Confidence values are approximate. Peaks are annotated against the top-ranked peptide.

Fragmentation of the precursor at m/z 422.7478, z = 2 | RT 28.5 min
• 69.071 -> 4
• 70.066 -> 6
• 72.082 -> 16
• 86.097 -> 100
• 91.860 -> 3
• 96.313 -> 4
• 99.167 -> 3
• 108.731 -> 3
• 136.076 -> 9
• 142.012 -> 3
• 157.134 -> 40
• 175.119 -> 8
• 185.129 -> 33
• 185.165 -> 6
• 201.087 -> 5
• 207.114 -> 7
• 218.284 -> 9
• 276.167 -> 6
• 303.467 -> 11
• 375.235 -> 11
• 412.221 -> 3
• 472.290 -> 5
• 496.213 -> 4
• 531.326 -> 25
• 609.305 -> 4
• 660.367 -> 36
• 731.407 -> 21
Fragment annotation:
175.119 y1
276.167 y2
375.235 y3
531.326 y5
660.367 y6
731.407 y7
185.129 b2
157.134 a2
201.087 int(AE)
72.082 V immonium
86.097 L/I immonium
Call: IAEGVVTR, probability 0.99
Mods: none | Elemental formula: C36H65N11O12 | Precursor mass error: -0.4 ppm | Explained intensity: 78% | Organism: Drosophila melanogaster | Measured neutral mass: 843.481 Da | Order taken from the database: G4-V5

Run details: The sample under study is from Drosophila melanogaster. Recorded for this sample: material: cultured cells; medium: Schneider's Drosophila medium; time: 48 h. Digested with trypsin. Note that the data were acquired on Q Exactive HF with HCD fragmentation.